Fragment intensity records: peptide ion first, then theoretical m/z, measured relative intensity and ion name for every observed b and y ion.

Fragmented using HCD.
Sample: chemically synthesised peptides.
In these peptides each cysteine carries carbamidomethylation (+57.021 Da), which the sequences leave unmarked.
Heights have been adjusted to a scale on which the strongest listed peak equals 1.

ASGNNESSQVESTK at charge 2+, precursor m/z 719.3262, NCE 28
159.0764=0.107 = b2
248.1605=0.171 = y2
330.1408=0.193 = b4
335.1925=0.403 = y3
444.1837=0.130 = b5
464.2351=0.478 = y4
563.3035=0.279 = y5
573.2263=0.166 = b6
611.7809=0.097 = y11^2
640.2917=0.165 = y12^2
660.2584=0.097 = b7
683.8077=0.227 = y13^2
691.3621=0.159 = y6
778.3941=0.428 = y7
865.4261=1.000 = y8
994.4688=0.357 = y9
1103.4600=0.098 = b11
1108.5117=0.206 = y10

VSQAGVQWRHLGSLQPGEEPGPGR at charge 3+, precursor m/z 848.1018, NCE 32
175.1190=0.050 = y1
187.1077=0.052 = b2
315.1663=0.045 = b3
329.1932=0.022 = y3
386.2034=0.056 = b4
443.2249=0.042 = b5
448.2170=0.152 = y9^2
483.2674=0.418 = y5
542.2933=0.031 = b6
575.2993=0.093 = b10^2
612.3044=0.107 = y12^2
612.3100=0.107 = y6
631.8412=0.093 = b11^2
660.3520=0.053 = b12^2
703.8680=0.114 = b13^2
741.3526=0.029 = y7
760.4100=0.064 = b14^2
798.3741=0.109 = y8
824.4393=0.226 = b15^2
843.9371=0.073 = y16^2
895.4268=1.000 = y9
936.9768=0.128 = y17^2
1001.0061=0.143 = y18^2
1012.5323=0.034 = b9
1023.4854=0.089 = y10
1030.5190=0.030 = b19^2
1050.5403=0.074 = y19^2
1079.0454=0.326 = b20^2
1079.0510=0.326 = y20^2
1114.5696=0.269 = y21^2
1136.5695=0.029 = y11
1149.5912=0.045 = b10
1178.5989=0.071 = y22^2
1222.1149=0.071 = y23^2
1223.6014=0.045 = y12
1262.6753=0.045 = b11
1280.6229=0.128 = y13
1393.7070=0.035 = y14
1519.8129=0.033 = b14
1647.8713=0.027 = b15

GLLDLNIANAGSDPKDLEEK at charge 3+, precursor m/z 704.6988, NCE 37
147.1128=0.161 = y1
171.1128=0.299 = b2
276.1554=0.196 = y2
284.1969=0.117 = b3
399.2238=0.209 = b4
405.1980=0.058 = y3
429.7320=0.153 = y7^2
512.3079=0.021 = b5
518.2820=0.153 = y4
559.2722=0.068 = y10^2
594.7908=0.095 = y11^2
626.3508=0.015 = b6
633.3090=0.154 = y5
651.8123=0.102 = y12^2
687.3308=0.168 = y13^2
743.8728=0.049 = y14^2
761.4039=0.052 = y6
800.8943=0.021 = y15^2
857.4363=0.021 = y16^2
858.4567=1.000 = y7
973.4836=0.057 = y8
1060.5157=0.062 = y9
1117.5371=0.201 = y10
1188.5742=0.127 = y11
1302.6172=0.136 = y12
1373.6543=0.156 = y13
1486.7384=0.021 = y14

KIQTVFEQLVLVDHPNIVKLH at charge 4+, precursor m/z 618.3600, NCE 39
156.0768=1.000 = y1
242.1863=0.024 = b2
269.1608=0.138 = y2
370.2449=0.027 = b3
397.2558=0.040 = y3
410.7556=0.017 = y7^2
471.2926=0.016 = b4
479.2851=0.023 = y8^2
536.7985=0.013 = y9^2
570.3610=0.101 = b5
586.3328=0.039 = y10^2
642.8748=0.074 = y11^2
692.4090=0.041 = y12^2
717.4294=0.054 = b6
820.5040=0.083 = y7
846.4720=0.039 = b7
974.5306=0.047 = b8
1101.6359=0.020 = b19^2

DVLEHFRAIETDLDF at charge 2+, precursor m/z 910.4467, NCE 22
166.0863=0.031 = y1
215.1026=0.027 = b2
281.1132=0.054 = y2
394.1973=0.020 = y3
457.2293=0.030 = b4
509.2242=0.027 = y4
541.2931=0.016 = b9^2
594.2882=0.062 = b5
605.8144=0.040 = b10^2
610.2719=0.056 = y5
656.3383=0.049 = b11^2
682.3357=0.074 = y11^2
713.8517=0.436 = b12^2
739.3145=0.072 = y6
741.3566=0.038 = b6
746.8570=0.027 = y12^2
770.3937=0.415 = b13^2
803.3990=0.057 = y13^2
827.9072=1.000 = b14^2
852.9332=0.055 = y14^2
897.4577=0.022 = b7
1079.5367=0.036 = y9
1081.5789=0.123 = b9
1210.6215=0.092 = b10
1226.6052=0.039 = y10
1311.6692=0.027 = b11
1363.6641=0.037 = y11

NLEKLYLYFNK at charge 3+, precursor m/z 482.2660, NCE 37
147.1128=0.293 = y1
204.6157=0.010 = y3^2
228.1343=0.185 = b2
261.1557=1.000 = y2
286.1474=0.044 = y4^2
357.1768=0.136 = b3
381.2133=0.118 = b6^2
408.2242=0.878 = y3
424.2211=0.069 = y6^2
485.2718=0.035 = b4
519.2869=0.013 = b8^2
544.8106=0.023 = y8^2
571.2875=0.920 = y4
598.3559=0.156 = b5
609.3319=0.011 = y9^2
684.3715=0.273 = y5
761.4192=0.066 = b6
847.4349=0.193 = y6
960.5189=0.107 = y7
1088.6139=0.019 = y8

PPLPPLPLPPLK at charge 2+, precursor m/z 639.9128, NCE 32
147.1128=0.311 = y1
195.1128=0.184 = b2
260.1969=0.097 = y2
308.1969=0.766 = b3
357.2496=0.168 = y3
405.2496=0.129 = b4
437.7917=0.032 = y8^2
454.3024=0.825 = y4
486.3181=1.000 = y9^2
542.8601=0.039 = y10^2
591.3865=0.072 = y11^2
615.3865=0.126 = b6
664.4392=0.122 = y6
712.4392=0.037 = b7
825.5233=0.759 = b8
874.5760=0.162 = y8
922.5760=0.052 = b9
971.6288=0.600 = y9
1084.7129=0.078 = y10
1132.7129=0.100 = b11
1181.7656=0.092 = y11

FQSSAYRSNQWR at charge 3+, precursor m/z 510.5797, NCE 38
175.1190=0.254 = y1
276.1343=0.096 = b2
361.1983=0.043 = y2
363.1663=0.014 = b3
423.7201=0.019 = y6^2
464.2196=0.022 = b8^2
489.2568=0.038 = y3
505.2518=0.067 = y7^2
521.2410=0.011 = b9^2
540.7703=0.073 = y8^2
584.2863=0.166 = y9^2
603.2997=0.046 = y4
627.8024=1.000 = y10^2
690.3318=0.178 = y5
691.8316=0.237 = y11^2
846.4329=0.008 = y6